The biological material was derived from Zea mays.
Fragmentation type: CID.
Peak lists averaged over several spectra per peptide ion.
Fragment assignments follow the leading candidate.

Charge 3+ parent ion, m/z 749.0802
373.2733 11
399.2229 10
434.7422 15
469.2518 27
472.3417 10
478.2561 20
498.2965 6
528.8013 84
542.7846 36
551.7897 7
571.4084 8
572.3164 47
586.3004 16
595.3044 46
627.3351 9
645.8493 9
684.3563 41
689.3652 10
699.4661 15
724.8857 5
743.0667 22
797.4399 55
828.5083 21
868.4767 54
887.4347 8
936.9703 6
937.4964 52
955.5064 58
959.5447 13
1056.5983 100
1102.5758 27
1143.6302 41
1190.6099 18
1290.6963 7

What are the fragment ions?
mz,ion
373.27,y3+ +LLK
472.34,y4+ +V
571.41,y5+ +V
699.47,y6+ +Q
828.51,y7+ +E
959.54,y8+ +M
1056.60,y9+ +P
528.80,y9++
1143.63,y10+ +S
572.32,y10++
1290.70,y11+ +F
645.85,y11++
689.37,y12++ +S
724.89,y13++ +A
498.30,b4+
627.34,b5+ +E
684.36,b6+ +G
797.44,b7+ +L
868.48,b8+ +A
434.74,b8++
955.51,b9+ +S
478.26,b9++
1102.58,b10+ +F
551.79,b10++
595.30,b11++ +S
887.43,b16++
936.97,b17++ +V
937.50,b9-H2O+
469.25,b9-H2O++
542.78,b10-H2O++
586.30,b11-H2O++
743.07,parent-H2O+++
399.22,int VEGL

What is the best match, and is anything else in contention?
RLEVEGLASFSPMEQVVLLK (near certain)

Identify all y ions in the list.
y3, y4, y5, y6, y7, y8, y9, y10, y11, y12 and y13.

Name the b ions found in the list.
b4, b5, b6, b7, b8, b9, b10, b11, b16 and b17.